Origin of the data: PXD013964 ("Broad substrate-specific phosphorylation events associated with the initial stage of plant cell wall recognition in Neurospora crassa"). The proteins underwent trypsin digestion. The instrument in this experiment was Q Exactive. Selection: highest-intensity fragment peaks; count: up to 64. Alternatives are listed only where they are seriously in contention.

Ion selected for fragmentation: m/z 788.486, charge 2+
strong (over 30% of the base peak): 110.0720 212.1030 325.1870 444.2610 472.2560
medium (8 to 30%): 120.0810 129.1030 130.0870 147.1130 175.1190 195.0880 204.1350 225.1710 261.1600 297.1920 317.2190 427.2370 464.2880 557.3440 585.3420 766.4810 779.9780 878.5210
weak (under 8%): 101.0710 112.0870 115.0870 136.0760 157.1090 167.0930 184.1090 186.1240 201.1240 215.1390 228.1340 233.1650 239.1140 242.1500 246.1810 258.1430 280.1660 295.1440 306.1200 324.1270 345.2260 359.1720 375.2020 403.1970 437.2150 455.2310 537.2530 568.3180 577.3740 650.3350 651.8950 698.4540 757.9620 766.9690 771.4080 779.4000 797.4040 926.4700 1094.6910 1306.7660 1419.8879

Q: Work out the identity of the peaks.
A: 175.1190 y1; 345.2260 y3; 878.5210 y8; 1306.7660 y12; 1419.8879 y13; 698.4540 b6; 1094.6910 b10; 651.8950 b12++; 157.1090 y1-H2O; 779.9780 p-NH3++; 110.0720 Imm-H; 112.0870 Imm-R-NH3

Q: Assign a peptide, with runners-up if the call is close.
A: RITLTLPVVTHAVR
Probability: 0.99